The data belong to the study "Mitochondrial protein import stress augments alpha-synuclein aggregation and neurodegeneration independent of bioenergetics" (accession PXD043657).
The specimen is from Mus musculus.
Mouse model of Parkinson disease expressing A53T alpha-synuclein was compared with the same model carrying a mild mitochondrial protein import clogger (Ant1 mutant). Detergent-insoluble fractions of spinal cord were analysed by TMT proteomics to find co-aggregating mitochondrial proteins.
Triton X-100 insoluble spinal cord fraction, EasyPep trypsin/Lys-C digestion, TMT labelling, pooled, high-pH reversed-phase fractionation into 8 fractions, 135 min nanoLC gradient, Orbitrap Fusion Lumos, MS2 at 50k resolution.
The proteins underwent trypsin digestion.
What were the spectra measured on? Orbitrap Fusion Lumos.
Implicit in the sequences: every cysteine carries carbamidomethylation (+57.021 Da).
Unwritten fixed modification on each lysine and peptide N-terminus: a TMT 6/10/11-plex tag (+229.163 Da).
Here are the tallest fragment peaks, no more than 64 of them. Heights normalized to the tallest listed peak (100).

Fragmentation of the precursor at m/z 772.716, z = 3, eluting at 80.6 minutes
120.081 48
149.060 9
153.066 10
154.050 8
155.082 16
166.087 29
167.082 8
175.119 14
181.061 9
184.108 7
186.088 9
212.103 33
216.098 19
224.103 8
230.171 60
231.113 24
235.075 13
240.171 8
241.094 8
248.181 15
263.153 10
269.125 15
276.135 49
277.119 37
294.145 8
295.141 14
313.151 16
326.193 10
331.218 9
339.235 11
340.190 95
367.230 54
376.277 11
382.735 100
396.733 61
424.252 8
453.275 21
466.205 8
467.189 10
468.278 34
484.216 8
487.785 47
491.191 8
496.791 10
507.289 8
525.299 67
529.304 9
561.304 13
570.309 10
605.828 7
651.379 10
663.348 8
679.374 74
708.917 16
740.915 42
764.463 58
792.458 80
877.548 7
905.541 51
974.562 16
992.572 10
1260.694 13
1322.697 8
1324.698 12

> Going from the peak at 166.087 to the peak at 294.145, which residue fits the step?
A residue mass of 128.059, that of glutamine (Q), matches the observed gap of 128.058.

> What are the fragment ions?
166.09 [y1], 294.15 [y2], 367.23 [b1], 468.28 [b2], 525.30 [b3], 263.15 [b3 2+], 679.37 [b5], 340.19 [b5 2+], 792.46 [b6], 396.73 [b6 2+], 905.54 [b7], 453.28 [b7 2+], 992.57 [b8], 496.79 [b8 2+], 570.31 [b9 2+], 605.83 [b10 2+], 1324.70 [b11], 276.14 [y2-H2O], 277.12 [y2-NH3], 507.29 [b3-H2O], 974.56 [b8-H2O], 487.79 [b8-H2O 2+], 561.30 [b9-H2O 2+], 1260.69 [b11-CH4SO], 339.24 [a1], 651.38 [a5], 764.46 [a6], 877.55 [a7], 155.08 [int GP], 184.11 [int PN-CO], 186.09 [int AN], 212.10 [int PN], 216.10 [int NT], 235.08 [int SM[Oxidation]], 269.13 [int GPN], 295.14 [int PNT-H2O], 313.15 [int PNT], 484.22 [int PNTNG], 120.08 [imm F], 230.17 [intact tag]

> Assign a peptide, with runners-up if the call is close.
HTGPGILSM[Oxidation]ANAGPNTNGSQF [very high, 98%]

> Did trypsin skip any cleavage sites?
None.

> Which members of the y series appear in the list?
y1 and y2.